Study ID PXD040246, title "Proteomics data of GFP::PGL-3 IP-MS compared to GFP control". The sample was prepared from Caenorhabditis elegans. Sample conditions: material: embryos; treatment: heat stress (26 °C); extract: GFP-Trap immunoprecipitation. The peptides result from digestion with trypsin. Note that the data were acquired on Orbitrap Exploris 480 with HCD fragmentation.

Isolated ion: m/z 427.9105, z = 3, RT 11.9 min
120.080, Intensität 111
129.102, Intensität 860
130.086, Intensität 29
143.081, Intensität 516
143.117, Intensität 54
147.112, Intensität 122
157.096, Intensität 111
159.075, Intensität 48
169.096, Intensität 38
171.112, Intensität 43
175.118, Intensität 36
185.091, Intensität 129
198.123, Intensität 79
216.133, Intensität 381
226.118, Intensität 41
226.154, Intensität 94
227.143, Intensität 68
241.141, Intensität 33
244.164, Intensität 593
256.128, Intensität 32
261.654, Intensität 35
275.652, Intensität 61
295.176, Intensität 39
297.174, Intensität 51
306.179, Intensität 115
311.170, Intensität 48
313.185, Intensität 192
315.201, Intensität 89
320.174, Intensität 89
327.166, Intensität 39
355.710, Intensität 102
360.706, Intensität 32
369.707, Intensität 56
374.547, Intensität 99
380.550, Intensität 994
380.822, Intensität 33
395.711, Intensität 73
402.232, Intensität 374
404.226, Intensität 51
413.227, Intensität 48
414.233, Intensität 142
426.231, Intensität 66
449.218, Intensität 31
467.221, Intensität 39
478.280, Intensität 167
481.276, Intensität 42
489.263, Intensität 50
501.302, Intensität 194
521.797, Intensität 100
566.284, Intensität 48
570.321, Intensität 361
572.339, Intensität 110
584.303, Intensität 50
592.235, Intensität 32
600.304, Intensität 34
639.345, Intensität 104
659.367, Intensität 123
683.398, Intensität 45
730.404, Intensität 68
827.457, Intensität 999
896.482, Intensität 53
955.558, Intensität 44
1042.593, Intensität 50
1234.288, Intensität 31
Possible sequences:
#1 AAPSKPASAVSAPK (prob. 0.99)
Calculated mass: 1280.7089 Da
Backbone bonds with an ion: 12 of 13
Fragment annotation:
147.112 → y1
244.164 → y2
315.201 → y3
402.232 → y4
501.302 → y5
572.339 → y6
659.367 → y7
730.404 → y8
827.457 → y9
414.233 → y9²⁺
955.558 → y10
478.280 → y10²⁺
1042.593 → y11
521.797 → y11²⁺
570.321 → y12²⁺
380.550 → y12³⁺
143.081 → b2
327.166 → b4
129.102 → y1-H2O
130.086 → y1-NH3
226.154 → y2-H2O
143.117 → int AV-CO
157.096 → int PS-CO
159.075 → int AS
169.096 → int AP
171.112 → int AV
185.091 → int PS
198.123 → int SK-H2O
216.133 → int SK
256.128 → int APS
295.176 → int PSK-H2O
313.185 → int PSK
426.231 → int PASAV
481.276 → int PSKPA